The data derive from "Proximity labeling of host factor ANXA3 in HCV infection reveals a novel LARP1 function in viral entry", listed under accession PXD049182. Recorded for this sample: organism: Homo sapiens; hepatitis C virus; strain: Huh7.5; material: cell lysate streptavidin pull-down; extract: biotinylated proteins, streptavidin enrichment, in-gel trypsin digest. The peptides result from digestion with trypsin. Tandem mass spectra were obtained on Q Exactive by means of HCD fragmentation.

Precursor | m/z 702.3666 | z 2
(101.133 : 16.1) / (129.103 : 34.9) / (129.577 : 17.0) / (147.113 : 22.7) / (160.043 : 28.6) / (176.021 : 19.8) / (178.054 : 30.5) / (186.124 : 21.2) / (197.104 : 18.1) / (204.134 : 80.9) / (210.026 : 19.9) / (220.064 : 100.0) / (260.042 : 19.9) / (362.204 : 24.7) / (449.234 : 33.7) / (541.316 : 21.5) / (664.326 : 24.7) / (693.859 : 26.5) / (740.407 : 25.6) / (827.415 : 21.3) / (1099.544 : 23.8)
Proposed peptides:
- GRDVIAQSQSGTGK: 99%
Modified residues: none; Formula: C56H98N20O22; Theoretical neutral mass: 1402.7165 Da; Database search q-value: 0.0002; Order not fixed by the main ion series: G1-I5, A6-Q7, S8-Q9
Peaks accounted for:
| m/z | ion |
|---|---|
| 147.113 | y1+ |
| 204.134 | y2+ |
| 362.204 | y4+ |
| 449.234 | y5+ |
| 664.326 | y7+ |
| 541.316 | b5+ |
| 740.407 | b7+ |
| 1099.544 | b11+ |
| 129.103 | y1-H2O+ |
| 186.124 | y2-H2O+ |
| 197.104 | b2-NH3+ |
| 693.859 | precursor-NH3++ |